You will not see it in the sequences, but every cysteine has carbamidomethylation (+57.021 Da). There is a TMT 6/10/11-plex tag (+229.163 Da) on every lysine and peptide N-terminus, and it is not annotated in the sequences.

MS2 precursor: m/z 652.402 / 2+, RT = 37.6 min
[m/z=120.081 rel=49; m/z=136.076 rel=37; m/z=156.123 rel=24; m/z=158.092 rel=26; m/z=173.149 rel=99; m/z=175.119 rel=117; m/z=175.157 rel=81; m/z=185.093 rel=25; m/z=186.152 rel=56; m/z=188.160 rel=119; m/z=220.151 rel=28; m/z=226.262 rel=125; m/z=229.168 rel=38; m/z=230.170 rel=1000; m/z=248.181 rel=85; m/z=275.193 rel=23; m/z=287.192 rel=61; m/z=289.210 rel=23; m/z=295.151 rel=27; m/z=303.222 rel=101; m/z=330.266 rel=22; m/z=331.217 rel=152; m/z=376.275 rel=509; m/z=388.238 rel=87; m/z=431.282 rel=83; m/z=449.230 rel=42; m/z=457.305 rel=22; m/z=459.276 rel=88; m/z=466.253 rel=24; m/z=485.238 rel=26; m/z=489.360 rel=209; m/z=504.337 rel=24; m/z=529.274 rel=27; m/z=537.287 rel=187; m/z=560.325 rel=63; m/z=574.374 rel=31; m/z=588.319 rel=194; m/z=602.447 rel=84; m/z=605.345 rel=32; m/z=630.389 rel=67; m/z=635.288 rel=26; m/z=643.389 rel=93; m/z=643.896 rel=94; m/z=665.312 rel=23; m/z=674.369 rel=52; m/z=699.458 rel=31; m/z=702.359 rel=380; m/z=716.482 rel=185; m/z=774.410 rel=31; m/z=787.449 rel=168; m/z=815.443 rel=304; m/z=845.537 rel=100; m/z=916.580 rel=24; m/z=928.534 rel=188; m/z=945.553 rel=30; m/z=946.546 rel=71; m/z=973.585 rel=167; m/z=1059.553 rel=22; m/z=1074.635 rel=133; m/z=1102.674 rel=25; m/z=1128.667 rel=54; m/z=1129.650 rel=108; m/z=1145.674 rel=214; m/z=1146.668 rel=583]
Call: TGAENLLK
Probability: 99%
Elemental formula: C52[13C]8H104N12[15N]2O17 | Share of listed intensity explained: 60% | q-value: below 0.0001 | Residues whose order the peaks leave open: none
Explained peaks:
[m/z=120.081 rel=49 ann=none; m/z=136.076 rel=37 ann=none; m/z=156.123 rel=24 ann=none; m/z=158.092 rel=26 ann=none; m/z=173.149 rel=99 ann=none; m/z=175.119 rel=117 ann=none; m/z=175.157 rel=81 ann=none; m/z=185.093 rel=25 ann=none; m/z=186.152 rel=56 ann=none; m/z=188.160 rel=119 ann=none; m/z=220.151 rel=28 ann=none; m/z=226.262 rel=125 ann=none; m/z=229.168 rel=38 ann=none; m/z=230.170 rel=1000 ann=intact tag; m/z=248.181 rel=85 ann=none; m/z=275.193 rel=23 ann=none; m/z=287.192 rel=61 ann=none; m/z=289.210 rel=23 ann=none; m/z=295.151 rel=27 ann=none; m/z=303.222 rel=101 ann=a1; m/z=330.266 rel=22 ann=none; m/z=331.217 rel=152 ann=b1; m/z=376.275 rel=509 ann=y1; m/z=388.238 rel=87 ann=b2; m/z=431.282 rel=83 ann=a3; m/z=449.230 rel=42 ann=none; m/z=457.305 rel=22 ann=none; m/z=459.276 rel=88 ann=b3; m/z=466.253 rel=24 ann=none; m/z=485.238 rel=26 ann=none; m/z=489.360 rel=209 ann=y2; m/z=504.337 rel=24 ann=none; m/z=529.274 rel=27 ann=none; m/z=537.287 rel=187 ann=none; m/z=560.325 rel=63 ann=a4; m/z=574.374 rel=31 ann=none; m/z=588.319 rel=194 ann=b4; m/z=602.447 rel=84 ann=y3; m/z=605.345 rel=32 ann=none; m/z=630.389 rel=67 ann=none; m/z=635.288 rel=26 ann=none; m/z=643.389 rel=93 ann=parent-H2O++; m/z=643.896 rel=94 ann=parent-NH3++; m/z=665.312 rel=23 ann=none; m/z=674.369 rel=52 ann=a5; m/z=699.458 rel=31 ann=y4-NH3; m/z=702.359 rel=380 ann=b5; m/z=716.482 rel=185 ann=y4; m/z=774.410 rel=31 ann=none; m/z=787.449 rel=168 ann=a6; m/z=815.443 rel=304 ann=b6; m/z=845.537 rel=100 ann=y5; m/z=916.580 rel=24 ann=y6; m/z=928.534 rel=188 ann=b7; m/z=945.553 rel=30 ann=none; m/z=946.546 rel=71 ann=none; m/z=973.585 rel=167 ann=y7; m/z=1059.553 rel=22 ann=none; m/z=1074.635 rel=133 ann=none; m/z=1102.674 rel=25 ann=none; m/z=1128.667 rel=54 ann=none; m/z=1129.650 rel=108 ann=none; m/z=1145.674 rel=214 ann=none; m/z=1146.668 rel=583 ann=none]

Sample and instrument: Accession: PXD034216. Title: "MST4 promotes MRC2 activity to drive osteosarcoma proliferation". Species sampled: Homo sapiens. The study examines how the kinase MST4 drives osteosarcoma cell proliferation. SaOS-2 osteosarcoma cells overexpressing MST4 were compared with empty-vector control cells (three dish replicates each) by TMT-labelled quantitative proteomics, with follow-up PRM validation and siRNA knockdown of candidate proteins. The sample: strain: SaOS-2; material: osteosarcoma cells; tmt mix: MST4 overexpression and empty vector control, three replicates each. Proteins were proteolysed with trypsin. Instrument = Orbitrap Fusion; fragmentation = HCD.